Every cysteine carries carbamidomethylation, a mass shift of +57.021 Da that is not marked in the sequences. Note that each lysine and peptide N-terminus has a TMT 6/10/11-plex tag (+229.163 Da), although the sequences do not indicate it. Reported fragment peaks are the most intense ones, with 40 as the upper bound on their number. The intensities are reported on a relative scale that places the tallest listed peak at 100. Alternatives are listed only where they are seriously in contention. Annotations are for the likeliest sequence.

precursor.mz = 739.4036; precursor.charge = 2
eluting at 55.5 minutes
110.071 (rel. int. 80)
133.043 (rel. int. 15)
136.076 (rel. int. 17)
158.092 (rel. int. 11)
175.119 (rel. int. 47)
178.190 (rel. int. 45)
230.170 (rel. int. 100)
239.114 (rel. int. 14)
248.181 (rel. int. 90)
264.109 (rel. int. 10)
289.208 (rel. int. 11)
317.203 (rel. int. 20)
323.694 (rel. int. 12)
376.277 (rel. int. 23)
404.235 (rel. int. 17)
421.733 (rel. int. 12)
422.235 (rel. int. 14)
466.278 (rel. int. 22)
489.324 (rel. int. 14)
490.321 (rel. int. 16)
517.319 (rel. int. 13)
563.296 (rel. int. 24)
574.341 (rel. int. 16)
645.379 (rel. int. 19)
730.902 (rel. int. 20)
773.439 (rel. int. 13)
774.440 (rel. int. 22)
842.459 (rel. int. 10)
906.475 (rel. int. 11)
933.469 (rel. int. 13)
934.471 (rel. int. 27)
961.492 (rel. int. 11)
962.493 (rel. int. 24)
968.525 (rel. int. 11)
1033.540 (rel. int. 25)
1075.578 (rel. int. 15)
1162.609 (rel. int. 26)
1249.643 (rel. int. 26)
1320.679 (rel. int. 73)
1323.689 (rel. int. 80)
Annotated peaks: 133.04 = imm. C(cam), 158.09 = y1-NH3, 175.12 = y1, 230.17 = cleaved tag, 289.21 = a1, 317.20 = b1, 404.24 = b2, 489.32 = a3, 517.32 = b3, 574.34 = b4, 645.38 = b5, 773.44 = b6, 933.47 = b7, 961.49 = y9
Best hit: SSLGAQCVIASR (99%)
Mods: only the fixed ones; Theoretical neutral mass: 1476.7922 Da; Precursor mass error: +0.3 ppm; Explained intensity: 30%; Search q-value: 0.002; From protein: 2,4-dienoyl-CoA reductase [(3E)-enoyl-CoA-producing], mitochondrial (DECR1, Q16698); Observed mass: 1476.793 Da; Termini: one end was not made by the enzyme

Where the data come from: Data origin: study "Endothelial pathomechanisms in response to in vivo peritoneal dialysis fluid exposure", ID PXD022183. Sample origin: Homo sapiens. Enzyme used for proteolysis: trypsin. Acquisition: HCD on Q Exactive.